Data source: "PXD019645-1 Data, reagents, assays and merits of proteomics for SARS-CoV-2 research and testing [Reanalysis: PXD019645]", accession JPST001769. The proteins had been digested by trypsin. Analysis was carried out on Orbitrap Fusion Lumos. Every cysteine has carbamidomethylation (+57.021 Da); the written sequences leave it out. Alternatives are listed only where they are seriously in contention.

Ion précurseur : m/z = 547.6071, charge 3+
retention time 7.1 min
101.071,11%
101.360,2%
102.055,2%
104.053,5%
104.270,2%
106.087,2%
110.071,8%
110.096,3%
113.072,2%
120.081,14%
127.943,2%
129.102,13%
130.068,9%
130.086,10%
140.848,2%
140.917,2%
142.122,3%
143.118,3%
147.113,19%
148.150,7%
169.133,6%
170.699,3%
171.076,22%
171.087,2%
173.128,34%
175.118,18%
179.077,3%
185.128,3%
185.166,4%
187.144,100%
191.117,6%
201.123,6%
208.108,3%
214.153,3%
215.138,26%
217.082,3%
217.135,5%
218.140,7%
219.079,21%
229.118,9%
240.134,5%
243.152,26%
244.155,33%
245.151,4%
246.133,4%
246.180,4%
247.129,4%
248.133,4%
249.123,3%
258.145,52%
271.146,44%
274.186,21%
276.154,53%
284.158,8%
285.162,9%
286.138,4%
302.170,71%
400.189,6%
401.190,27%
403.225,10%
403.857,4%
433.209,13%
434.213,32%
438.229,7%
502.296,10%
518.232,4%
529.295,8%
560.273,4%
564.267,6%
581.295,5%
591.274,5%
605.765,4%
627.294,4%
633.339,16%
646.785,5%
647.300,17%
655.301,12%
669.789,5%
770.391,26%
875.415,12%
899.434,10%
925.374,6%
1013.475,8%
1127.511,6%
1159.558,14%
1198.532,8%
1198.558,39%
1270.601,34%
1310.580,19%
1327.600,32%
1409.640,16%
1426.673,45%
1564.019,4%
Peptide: TLVEANNEHMVEVR
Confidence in the match: 99%
Could also be: none in contention
Molecular formula: C68H113N21O24S | Cleavages seen: 12 of 13 | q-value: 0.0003 | Measured neutral mass: 1639.799 Da | Residues whose order the peaks leave open: T1-L2
Peaks accounted for:
- y1, 175.118
- y2, 274.186
- y3, 403.225
- y4, 502.296
- y5, 633.339
- y6, 770.391
- y7, 899.434
- y8, 1013.475
- y9, 1127.511
- y9++, 564.267
- y10, 1198.558
- y11, 1327.600
- y12, 1426.673
- b2, 215.138
- y10-NH3++, 591.274
- y11-NH3, 1310.580
- y11-H2O++, 655.301
- y12-NH3, 1409.640
- a2, 187.144
- imm E, 102.055
- imm M, 104.053
- imm H, 110.071